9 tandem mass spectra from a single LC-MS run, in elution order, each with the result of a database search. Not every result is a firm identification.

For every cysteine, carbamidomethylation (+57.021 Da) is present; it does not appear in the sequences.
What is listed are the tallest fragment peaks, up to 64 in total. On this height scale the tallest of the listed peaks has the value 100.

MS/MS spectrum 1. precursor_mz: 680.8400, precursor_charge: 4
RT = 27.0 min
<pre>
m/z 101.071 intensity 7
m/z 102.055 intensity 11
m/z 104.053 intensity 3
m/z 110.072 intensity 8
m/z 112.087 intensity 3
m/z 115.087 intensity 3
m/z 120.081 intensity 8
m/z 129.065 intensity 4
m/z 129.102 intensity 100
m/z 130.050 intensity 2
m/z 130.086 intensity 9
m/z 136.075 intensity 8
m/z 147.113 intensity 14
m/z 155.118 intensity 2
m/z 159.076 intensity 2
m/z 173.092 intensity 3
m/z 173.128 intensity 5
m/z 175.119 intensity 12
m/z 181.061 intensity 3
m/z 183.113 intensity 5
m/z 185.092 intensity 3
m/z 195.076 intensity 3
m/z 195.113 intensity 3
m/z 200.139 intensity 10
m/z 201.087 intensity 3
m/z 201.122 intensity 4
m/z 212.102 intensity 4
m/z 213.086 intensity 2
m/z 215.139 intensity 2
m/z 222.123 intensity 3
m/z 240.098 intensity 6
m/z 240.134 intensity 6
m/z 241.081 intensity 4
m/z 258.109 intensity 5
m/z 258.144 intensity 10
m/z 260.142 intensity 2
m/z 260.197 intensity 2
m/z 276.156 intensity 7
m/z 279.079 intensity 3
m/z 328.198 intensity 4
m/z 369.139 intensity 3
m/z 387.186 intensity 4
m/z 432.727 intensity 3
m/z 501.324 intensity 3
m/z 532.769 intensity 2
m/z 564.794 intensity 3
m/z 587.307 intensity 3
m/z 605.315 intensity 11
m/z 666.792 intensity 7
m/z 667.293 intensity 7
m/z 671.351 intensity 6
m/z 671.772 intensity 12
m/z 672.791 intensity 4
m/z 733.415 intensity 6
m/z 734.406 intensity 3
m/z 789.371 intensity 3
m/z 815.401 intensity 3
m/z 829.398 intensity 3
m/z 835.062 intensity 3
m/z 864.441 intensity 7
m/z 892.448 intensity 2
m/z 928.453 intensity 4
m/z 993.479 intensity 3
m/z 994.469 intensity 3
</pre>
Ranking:
* AKQEQEAKQKLEEDAEMKSLEEK isolated at M+1 (prob. 0.55)
* AKQEQ[+0.9840]EAKQKLEEDAEMKSLEEK (prob. 0.15)
* AKQEQEAKQ[+0.9840]KLEEDAEMKSLEEK (prob. 0.15)
Fragment annotation, taking the likeliest candidate:
129.102  y1-H2O
147.113  y1
605.315  y5
102.055  imm E
258.144  y2-H2O
200.139  b2
130.086  y1-NH3
101.071  imm Q
864.441  y7
276.156  y2
733.415  y6
183.113  b2-NH3
928.453  b16++
328.198  b3
387.186  y3-H2O
432.727  y7++
993.479  y8
815.401  b21+++
104.053  imm M
587.307  y5-H2O
532.769  y9++

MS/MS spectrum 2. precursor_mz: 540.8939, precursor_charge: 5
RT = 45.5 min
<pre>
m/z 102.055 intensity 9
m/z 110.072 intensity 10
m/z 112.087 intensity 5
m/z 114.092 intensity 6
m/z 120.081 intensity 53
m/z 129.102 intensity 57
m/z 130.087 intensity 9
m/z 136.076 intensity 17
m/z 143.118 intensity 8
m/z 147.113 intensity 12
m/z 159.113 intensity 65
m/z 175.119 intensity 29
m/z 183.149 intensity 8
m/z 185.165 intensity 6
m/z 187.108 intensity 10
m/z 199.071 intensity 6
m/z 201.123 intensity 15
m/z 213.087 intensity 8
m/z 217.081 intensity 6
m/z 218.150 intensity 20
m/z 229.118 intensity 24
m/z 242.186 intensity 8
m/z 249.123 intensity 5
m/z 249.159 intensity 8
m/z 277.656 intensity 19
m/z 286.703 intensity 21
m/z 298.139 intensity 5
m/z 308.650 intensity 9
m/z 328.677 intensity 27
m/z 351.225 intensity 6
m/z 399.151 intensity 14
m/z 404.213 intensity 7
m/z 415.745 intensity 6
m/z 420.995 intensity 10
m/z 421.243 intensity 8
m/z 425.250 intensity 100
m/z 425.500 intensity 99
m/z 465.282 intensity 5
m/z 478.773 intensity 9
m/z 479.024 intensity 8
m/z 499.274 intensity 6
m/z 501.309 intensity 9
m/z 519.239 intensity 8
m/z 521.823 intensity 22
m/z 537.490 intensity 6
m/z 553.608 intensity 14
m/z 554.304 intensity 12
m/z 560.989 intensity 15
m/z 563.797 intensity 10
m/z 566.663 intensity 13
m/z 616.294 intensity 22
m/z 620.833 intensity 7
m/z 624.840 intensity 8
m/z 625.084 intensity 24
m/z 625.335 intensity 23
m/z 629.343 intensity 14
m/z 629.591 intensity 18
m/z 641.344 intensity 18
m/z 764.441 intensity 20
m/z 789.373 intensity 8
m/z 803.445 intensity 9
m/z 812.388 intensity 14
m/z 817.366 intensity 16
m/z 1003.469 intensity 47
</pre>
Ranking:
* SVTSREEVDVRREDLVEEIKRR (prob. 0.90)
Backbone bonds with an ion: 9 of 21 | Residues whose order the peaks leave open: S1-V2, T3-E7, V8-D9, V10-D14, I19-R21
Fragment annotation:
159.113  a2
1003.469  b9
175.119  y1
521.823  y8++
286.703  y4++
553.608  b14+++
566.663  y13+++
187.108  b2
102.055  imm E
789.373  b7
537.490  parent-NH3^5
415.745  y6++
351.225  y5++
112.087  imm R-NH3
465.282  y7++

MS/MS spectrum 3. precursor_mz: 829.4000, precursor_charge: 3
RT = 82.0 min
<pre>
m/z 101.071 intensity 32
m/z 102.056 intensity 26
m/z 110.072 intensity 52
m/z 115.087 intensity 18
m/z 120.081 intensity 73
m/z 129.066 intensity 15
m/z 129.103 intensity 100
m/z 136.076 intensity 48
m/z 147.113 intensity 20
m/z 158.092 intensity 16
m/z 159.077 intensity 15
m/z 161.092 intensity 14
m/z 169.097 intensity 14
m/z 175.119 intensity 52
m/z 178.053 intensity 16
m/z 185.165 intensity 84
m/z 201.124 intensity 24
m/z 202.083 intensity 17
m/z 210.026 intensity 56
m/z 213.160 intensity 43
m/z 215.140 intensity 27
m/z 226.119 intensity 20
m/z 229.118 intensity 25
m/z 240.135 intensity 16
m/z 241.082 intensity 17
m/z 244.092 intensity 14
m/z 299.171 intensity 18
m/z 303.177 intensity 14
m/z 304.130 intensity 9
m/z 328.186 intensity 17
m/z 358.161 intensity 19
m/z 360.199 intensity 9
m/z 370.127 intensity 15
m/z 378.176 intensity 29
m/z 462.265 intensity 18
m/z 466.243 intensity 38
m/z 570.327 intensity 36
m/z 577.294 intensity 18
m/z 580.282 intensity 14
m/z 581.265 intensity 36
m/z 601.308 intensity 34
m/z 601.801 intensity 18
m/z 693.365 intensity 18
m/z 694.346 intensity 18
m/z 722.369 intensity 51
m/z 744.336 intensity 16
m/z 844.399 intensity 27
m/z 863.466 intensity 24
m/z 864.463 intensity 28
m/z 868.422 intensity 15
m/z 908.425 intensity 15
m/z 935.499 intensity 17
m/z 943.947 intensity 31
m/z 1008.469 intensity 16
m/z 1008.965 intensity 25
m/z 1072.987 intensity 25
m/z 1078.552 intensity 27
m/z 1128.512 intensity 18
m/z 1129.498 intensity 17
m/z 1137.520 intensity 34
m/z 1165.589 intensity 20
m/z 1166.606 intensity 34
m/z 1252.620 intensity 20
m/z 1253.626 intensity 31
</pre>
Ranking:
* IVEEEAQEDLEGLRGSQNEGAGR (prob. 0.99)
Backbone bonds with an ion: 11 of 22 | Residues whose order the peaks leave open: I1-V2, E8-D9, L10-E11, G12-E19, A21-G22
Fragment annotation:
185.165  a2
175.119  y1
722.369  y14++
213.160  b2
1137.520  y21++
601.308  y12++
101.071  imm Q
943.947  y18++
844.399  y16++
102.056  imm E
1008.965  y19++ iso1
1072.987  y20++
358.161  internal-VEE
1128.512  y21-H2O++
1008.469  y19++
158.092  y1-NH3
908.425  y17++
303.177  y3
360.199  y4

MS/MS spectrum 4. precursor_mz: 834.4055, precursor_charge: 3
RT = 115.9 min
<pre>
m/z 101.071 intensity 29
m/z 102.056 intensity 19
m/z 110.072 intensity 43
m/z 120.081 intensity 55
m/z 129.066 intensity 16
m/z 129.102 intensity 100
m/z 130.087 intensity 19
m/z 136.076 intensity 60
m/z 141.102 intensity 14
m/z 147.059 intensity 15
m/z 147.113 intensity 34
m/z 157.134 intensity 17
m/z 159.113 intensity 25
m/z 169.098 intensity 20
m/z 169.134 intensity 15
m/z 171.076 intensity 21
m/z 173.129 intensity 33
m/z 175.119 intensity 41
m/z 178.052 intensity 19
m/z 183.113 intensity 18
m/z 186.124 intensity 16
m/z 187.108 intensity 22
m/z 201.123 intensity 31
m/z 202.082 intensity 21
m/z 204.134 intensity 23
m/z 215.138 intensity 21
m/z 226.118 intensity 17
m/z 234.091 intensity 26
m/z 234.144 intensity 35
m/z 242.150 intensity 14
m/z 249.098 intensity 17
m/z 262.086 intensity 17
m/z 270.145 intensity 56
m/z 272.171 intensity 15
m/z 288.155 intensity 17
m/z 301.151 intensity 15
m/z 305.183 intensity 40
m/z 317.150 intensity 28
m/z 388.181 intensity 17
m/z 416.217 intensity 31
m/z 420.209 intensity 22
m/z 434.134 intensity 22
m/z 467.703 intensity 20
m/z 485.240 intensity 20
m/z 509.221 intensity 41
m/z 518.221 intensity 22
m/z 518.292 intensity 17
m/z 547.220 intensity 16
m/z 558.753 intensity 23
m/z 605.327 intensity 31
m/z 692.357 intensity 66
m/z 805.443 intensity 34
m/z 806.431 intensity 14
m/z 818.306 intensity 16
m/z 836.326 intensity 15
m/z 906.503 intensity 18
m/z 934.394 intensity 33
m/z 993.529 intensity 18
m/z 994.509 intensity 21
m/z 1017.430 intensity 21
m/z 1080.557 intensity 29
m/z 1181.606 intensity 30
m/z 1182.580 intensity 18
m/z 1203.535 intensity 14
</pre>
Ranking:
* [+43.0058]-MSGDLSSNVTVSVTSSTISSNVASK (prob. 0.99)
Backbone bonds with an ion: 14 of 24 | Residues whose order the peaks leave open: M1-S2, G3-D4, S6-V9, T10-V13, S16-T17, N21-V22
Fragment annotation:
129.102  y1-H2O
692.357  y7
305.183  y3
234.144  y2
147.113  y1
805.443  y8
934.394  b9
605.327  y6
1181.606  y12
1080.557  y11
234.091  a2
434.134  b4
1017.430  b10-H2O
130.087  y1-NH3
993.529  y10
288.155  y3-NH3
518.292  y5
388.181  internal-SSNV
262.086  b2
547.220  b5
818.306  b8-NH3
147.059  a1
301.151  internal-SNV
1203.535  b12-H2O

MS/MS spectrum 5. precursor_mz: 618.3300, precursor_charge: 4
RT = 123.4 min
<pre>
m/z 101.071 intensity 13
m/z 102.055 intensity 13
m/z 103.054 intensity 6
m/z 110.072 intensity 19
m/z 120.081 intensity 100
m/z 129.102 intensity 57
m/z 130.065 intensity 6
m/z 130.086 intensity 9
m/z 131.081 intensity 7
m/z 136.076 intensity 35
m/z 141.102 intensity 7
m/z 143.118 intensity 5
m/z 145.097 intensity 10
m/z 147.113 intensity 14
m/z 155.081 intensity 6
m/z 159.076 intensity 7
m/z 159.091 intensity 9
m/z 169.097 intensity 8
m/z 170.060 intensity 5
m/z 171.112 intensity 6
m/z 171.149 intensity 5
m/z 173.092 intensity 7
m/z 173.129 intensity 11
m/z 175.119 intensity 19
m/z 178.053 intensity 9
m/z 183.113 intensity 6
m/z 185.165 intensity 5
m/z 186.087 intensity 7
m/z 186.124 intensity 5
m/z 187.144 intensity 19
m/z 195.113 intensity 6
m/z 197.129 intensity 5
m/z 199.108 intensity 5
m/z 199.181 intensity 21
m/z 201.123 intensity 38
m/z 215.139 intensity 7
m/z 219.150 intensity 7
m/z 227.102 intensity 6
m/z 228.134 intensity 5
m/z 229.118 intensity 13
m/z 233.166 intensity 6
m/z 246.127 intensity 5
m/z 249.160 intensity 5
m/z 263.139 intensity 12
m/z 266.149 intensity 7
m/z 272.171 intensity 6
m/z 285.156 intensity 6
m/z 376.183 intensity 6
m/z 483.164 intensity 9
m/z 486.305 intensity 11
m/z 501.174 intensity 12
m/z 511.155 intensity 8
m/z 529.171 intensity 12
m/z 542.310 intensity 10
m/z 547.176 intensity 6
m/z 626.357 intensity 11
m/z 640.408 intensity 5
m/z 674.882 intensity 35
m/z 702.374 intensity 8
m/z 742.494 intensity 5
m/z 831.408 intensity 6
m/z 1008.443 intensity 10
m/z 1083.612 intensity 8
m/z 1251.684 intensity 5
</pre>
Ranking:
* DLFVAN[+0.9840]VQSFPPAPEDKKPLTR (prob. 0.55)
* DLFVANVQ[+0.9840]SFPPAPEDKKPLTR (prob. 0.30)
The fragments leave the site open.
Fragment annotation, taking the likeliest candidate:
120.081  imm F
201.123  a2
674.882  y12++
175.119  y1
229.118  b2
102.055  imm E
101.071  imm Q
486.305  y4
626.357  y11++
542.310  y9++
1083.612  y9
266.149  internal-PPA
376.183  b3
742.494  y6
186.124  y3-H2O++

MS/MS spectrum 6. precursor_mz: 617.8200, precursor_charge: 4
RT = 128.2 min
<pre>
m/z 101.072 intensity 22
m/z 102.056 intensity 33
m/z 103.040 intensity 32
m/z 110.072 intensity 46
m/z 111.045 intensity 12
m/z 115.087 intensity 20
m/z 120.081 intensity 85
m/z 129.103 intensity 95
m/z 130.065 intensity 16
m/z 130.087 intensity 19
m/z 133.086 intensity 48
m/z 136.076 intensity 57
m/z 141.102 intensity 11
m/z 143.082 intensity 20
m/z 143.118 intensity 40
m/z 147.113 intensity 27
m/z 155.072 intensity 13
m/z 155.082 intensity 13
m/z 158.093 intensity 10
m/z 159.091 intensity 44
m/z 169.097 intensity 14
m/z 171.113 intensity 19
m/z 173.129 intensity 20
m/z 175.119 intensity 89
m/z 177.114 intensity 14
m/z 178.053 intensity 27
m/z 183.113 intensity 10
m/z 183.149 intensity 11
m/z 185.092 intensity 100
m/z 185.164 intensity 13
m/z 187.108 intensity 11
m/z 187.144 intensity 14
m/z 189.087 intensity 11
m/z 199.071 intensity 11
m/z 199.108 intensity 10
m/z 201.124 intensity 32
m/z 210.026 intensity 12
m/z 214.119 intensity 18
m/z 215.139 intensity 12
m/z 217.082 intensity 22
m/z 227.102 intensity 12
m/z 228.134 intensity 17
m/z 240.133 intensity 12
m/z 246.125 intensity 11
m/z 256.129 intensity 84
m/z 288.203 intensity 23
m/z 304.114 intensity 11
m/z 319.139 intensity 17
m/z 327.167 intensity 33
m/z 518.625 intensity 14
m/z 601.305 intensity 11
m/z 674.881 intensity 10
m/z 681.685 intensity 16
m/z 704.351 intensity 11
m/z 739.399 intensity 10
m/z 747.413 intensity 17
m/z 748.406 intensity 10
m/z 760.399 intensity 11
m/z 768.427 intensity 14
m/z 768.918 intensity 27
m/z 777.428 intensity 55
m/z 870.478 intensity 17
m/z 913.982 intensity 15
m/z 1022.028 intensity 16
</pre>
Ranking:
* [+42.0106]-AAAAVSESWPELELAERERRR (prob. 0.90)
Backbone bonds with an ion: 8 of 20 | Residues whose order the peaks leave open: A1-A2, S6-E7, P10-R20
Fragment annotation:
185.092  b2
175.119  y1
256.129  b3
777.428  y12++
159.091  imm W
102.056  imm E
327.167  b4
768.918  y12-NH3++
214.119  internal-AAA
228.134  a3
870.478  y13++
1022.028  y16++
681.685  y16+++
913.982  y14++
518.625  y12+++
768.427  y12-H2O++
304.114  internal-SES
158.093  y1-NH3

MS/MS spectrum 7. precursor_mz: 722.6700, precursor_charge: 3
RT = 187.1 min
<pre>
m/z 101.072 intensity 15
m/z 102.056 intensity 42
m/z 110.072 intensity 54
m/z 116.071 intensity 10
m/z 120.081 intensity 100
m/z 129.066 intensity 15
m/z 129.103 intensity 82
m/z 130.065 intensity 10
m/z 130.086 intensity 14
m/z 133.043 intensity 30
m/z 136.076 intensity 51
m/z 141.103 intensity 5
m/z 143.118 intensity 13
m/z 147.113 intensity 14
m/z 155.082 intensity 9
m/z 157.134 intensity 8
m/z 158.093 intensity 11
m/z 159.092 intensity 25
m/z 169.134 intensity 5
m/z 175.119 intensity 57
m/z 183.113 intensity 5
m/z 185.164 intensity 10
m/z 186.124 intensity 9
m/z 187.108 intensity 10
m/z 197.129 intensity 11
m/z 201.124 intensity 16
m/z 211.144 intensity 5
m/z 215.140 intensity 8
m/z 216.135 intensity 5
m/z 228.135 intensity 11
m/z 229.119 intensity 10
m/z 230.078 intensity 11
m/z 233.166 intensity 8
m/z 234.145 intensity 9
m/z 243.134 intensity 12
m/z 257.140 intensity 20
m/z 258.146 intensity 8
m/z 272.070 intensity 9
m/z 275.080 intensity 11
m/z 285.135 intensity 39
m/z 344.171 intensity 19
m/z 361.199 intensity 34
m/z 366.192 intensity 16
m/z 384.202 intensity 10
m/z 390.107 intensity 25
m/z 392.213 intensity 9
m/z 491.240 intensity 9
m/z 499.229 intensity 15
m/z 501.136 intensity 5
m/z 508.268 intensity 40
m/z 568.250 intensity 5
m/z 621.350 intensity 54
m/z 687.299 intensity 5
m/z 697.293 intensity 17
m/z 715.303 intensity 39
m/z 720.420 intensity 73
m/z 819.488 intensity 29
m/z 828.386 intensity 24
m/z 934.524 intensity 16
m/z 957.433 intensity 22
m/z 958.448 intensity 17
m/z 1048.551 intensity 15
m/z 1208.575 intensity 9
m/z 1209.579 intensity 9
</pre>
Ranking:
* HFVDSELECN[+0.9840]DVVLFWR (prob. 0.85)
* HFVDSELECNDVVLFWR isolated at M+1 (prob. 0.10)
Either deamidation, or the instrument picked a heavier isotope.
Backbone bonds with an ion: 13 of 16 | Residues whose order the peaks leave open: H1-F2, S5-E6, C9-N10
Fragment annotation, taking the likeliest candidate:
120.081  imm F
720.420  y5
175.119  y1
621.350  y4
110.072  imm H
102.056  imm E
508.268  y3
285.135  b2
715.303  b6
361.199  y2
133.043  imm C(cam)
819.488  y6
159.092  imm W
828.386  b7
957.433  b8
257.140  a2
344.171  y2-NH3
697.293  b6-H2O
366.192  b3-H2O
934.524  y7
499.229  b4
243.134  internal-EL
158.093  y1-NH3
384.202  b3
491.240  y3-NH3
1209.579  y9
215.140  internal-EL-CO
568.250  b5-H2O

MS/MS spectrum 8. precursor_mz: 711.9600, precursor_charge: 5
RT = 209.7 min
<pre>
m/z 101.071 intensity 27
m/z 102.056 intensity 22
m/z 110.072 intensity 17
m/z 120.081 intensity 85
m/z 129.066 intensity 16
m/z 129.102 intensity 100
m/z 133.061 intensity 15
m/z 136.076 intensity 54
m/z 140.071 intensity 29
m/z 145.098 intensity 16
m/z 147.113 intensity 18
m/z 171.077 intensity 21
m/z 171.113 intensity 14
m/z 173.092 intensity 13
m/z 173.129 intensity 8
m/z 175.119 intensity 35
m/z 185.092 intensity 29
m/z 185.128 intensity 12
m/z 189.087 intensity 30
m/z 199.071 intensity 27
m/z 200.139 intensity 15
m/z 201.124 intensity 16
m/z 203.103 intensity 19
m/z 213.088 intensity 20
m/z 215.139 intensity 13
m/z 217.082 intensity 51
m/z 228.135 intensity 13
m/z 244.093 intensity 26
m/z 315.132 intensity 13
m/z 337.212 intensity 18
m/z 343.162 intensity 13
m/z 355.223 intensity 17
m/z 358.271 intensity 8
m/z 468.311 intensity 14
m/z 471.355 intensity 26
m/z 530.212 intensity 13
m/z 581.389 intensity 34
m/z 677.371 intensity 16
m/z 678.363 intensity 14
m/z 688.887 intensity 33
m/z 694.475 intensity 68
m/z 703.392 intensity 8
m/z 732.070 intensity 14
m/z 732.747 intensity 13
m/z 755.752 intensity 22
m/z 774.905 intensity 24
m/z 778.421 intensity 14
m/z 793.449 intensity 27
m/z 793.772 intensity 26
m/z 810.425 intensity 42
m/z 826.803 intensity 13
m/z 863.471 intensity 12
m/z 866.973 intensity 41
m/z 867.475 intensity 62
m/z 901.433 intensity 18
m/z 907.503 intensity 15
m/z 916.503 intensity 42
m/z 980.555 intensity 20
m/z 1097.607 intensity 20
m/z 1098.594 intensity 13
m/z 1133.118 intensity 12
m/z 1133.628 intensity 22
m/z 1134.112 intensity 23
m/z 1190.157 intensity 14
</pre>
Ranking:
* ETTDTDTADQ[+0.9840]VIASFKVLAGDKNFITAEELRR (prob. 0.60)
* ETTDTDTADQVIASFKVLAGDKNFITAEELRR isolated at M+1 (prob. 0.30)
Either deamidation, or the instrument picked a heavier isotope.
Fragment annotation, taking the likeliest candidate:
120.081  imm F
867.475  y15++ iso1
810.425  y14++
916.503  y16++
866.973  y15++
175.119  y1
688.887  y11++
793.449  y21+++
244.093  internal-AGD
774.905  y13++
102.056  a1
755.752  y20+++
1133.628  y20++ iso1
213.088  b2-H2O
1097.607  y19++
980.555  y17++
203.103  a2
907.503  y16-H2O++
732.070  y19+++
530.212  b5-H2O
1133.118  y20++

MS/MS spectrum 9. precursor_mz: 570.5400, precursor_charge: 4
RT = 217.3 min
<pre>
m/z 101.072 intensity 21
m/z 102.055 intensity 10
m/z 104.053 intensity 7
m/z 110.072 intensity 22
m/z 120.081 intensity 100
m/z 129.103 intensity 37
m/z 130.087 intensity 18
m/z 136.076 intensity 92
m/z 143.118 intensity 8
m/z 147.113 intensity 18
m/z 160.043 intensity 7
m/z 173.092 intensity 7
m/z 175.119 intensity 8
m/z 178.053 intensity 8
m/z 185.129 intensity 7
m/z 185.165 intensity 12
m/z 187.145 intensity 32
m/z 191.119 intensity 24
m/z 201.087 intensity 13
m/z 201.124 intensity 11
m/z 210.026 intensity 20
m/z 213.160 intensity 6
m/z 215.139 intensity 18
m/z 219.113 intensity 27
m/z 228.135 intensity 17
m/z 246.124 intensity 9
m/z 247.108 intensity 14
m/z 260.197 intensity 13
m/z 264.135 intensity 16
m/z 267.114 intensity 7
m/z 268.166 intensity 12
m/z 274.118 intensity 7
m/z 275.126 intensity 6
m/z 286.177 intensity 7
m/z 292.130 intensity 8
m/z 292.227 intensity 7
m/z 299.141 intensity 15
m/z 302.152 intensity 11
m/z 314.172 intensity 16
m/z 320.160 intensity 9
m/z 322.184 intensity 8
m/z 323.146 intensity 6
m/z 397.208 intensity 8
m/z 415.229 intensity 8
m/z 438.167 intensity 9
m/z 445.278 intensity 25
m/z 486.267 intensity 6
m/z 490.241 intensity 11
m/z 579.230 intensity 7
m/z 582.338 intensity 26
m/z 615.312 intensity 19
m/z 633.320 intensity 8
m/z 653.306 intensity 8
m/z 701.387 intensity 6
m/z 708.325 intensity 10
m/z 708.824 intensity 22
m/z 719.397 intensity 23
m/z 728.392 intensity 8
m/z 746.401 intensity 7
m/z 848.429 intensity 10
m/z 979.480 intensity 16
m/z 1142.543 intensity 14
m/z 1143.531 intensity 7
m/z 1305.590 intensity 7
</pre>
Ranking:
* FATLAELVQYYMEHHGQLK isolated at M+1 (prob. 0.90)
Backbone bonds with an ion: 13 of 18 | Residues whose order the peaks leave open: F1-A2, L4-E6, V8-Q9, G16-Q17
Fragment annotation:
120.081  imm F
136.076  imm Y
129.103  y1-H2O
187.145  internal-TL-CO
219.113  b2
582.338  y5
445.278  y4
191.119  a2
719.397  y6
110.072  imm H
708.824  y11-NH3++
101.072  imm Q
615.312  b6-H2O
147.113  y1
215.139  internal-TL
130.087  y1-NH3
228.135  internal-VQ
314.172  internal-LAE
264.135  internal-QY-CO
979.480  y8
1142.543  y9
260.197  y2
201.087  internal-AE
268.166  internal-ATL-H2O
185.165  internal-LV-CO
302.152  b3-H2O
490.241  y8++
848.429  y7
708.325  y11-H2O++
102.055  imm E
320.160  b3
728.392  b7-H2O
415.229  b4-H2O
292.130  internal-QY
633.320  b6
653.306  y10++
746.401  b7
286.177  internal-ATL
104.053  imm M
1305.590  y10
173.092  internal-AT
185.129  internal-LA
323.146  internal-HGQ
486.267  b5-H2O
275.126  internal-HH
213.160  internal-LV

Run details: The sample analysed here came from Homo sapiens. The study maps proteome changes in primary human peripheral blood mononuclear cells upon inflammatory stimulation and subsequent dexamethasone treatment. This dataset holds the cytoplasmic protein fraction of untreated control cells from three donors, each analysed as four subsamples with two runs each. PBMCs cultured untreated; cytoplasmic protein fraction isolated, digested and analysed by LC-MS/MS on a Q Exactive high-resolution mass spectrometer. Sample details: material: peripheral blood mononuclear cells; treatment: untreated control; extract: cytoplasmic proteins; method: LC-MS/MS, Q Exactive. The digesting enzyme was trypsin. The peptide ions were fragmented by HCD.